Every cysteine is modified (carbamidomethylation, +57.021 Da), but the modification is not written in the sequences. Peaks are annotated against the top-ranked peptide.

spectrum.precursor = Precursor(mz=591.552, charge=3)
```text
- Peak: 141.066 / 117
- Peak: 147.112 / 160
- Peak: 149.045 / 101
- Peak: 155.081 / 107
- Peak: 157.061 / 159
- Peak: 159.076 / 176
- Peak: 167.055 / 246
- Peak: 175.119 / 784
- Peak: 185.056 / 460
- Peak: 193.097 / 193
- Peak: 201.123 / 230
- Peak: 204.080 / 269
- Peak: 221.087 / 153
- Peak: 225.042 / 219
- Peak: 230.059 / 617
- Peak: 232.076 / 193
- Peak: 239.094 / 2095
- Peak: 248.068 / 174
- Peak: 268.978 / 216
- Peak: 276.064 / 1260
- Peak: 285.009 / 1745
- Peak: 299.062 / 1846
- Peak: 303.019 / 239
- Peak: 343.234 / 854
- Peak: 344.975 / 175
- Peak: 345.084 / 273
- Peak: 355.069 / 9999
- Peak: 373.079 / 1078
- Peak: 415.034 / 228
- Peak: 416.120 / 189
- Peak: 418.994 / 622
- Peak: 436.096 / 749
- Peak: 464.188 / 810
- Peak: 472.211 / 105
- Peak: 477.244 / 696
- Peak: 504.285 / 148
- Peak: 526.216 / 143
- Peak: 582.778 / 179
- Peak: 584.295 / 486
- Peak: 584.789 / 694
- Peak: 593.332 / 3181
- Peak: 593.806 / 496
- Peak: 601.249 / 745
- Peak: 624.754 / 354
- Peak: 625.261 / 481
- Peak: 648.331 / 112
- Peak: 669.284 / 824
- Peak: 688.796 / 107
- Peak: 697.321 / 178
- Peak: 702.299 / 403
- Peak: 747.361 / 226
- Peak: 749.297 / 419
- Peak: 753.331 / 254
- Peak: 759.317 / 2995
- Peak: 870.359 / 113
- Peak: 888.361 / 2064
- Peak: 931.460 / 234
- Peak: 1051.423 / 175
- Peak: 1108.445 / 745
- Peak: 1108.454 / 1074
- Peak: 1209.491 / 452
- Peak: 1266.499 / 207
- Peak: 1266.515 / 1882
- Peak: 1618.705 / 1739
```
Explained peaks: 175.119 -> y1 | 464.188 -> y3 | 601.249 -> y4 | 702.299 -> y5 | 759.317 -> y6 | 888.361 -> y7 | 1051.423 -> y8 | 526.216 -> y8 2+ | 1108.445 -> y9 | 1209.491 -> y10 | 1266.515 -> y11 | 669.284 -> y12 2+ | 749.297 -> y13 2+ | 276.064 -> b2 | 436.096 -> b3 | 870.359 -> y7-H2O | 624.754 -> y11-H2O 2+ | 248.068 -> a2 | 625.261 -> y11-H2O 2+ isotope
Best candidate: CDCAGTGYEGTHCER 99%
Theoretical neutral mass: 1771.6349 Da | Explained intensity: 32% | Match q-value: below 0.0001 | Organism: Homo sapiens | Residues whose order the peaks leave open: C1-D2, C13-E14

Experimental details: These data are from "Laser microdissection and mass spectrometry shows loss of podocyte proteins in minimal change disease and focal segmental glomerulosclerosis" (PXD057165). The sample derives from Homo sapiens. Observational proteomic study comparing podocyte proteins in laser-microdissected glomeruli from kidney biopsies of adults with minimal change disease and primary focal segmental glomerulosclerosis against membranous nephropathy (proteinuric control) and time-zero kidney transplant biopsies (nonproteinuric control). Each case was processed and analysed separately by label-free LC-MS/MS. The sample: material: kidney glomeruli (laser-microdissected, FFPE biopsy); clinical group: membranous nephropathy. For digestion, trypsin was used. The instrument used was Q Exactive.